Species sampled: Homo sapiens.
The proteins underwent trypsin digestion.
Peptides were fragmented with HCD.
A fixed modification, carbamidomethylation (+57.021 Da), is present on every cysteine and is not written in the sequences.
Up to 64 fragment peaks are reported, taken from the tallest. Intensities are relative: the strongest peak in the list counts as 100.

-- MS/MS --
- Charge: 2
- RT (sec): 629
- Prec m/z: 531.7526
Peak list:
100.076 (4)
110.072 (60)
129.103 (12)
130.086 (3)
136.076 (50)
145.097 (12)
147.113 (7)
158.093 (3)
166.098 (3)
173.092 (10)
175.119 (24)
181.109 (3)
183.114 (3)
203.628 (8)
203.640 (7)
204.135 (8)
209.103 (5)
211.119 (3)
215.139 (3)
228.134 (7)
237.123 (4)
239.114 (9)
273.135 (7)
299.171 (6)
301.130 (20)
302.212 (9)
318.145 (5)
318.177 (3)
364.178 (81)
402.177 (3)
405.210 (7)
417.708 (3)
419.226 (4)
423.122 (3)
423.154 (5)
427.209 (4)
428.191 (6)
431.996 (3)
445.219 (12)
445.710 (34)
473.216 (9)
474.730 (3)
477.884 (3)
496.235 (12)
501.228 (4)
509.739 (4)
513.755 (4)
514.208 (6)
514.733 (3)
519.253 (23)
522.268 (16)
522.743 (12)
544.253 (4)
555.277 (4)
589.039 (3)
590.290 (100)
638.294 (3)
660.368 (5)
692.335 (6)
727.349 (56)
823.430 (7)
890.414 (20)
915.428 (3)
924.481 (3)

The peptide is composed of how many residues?
The peptide has 9 residues.

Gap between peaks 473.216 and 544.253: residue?
The distance between the peaks is 71.037, which fits the residue mass of alanine (A), 71.037.

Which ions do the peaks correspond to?
y1	175.119
y3	405.210
y4	519.253
y5	590.290
y6	727.349
y6++	364.178
y7	890.414
y7++	445.710
y8++	496.235
b2	173.092
b4	473.216
b5	544.253
y1-NH3	158.093
b3-H2O	318.145
a2	145.097
a4	445.219
precursor-H2O++	522.743
int. HA-CO	181.109
int. HA	209.103
int. YH-CO	273.135
int. YH	301.130
int. TYH	402.177
immonium H	110.072
immonium Y	136.076

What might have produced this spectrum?
- ATYHANTER	99%

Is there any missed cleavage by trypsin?
The peptide contains none.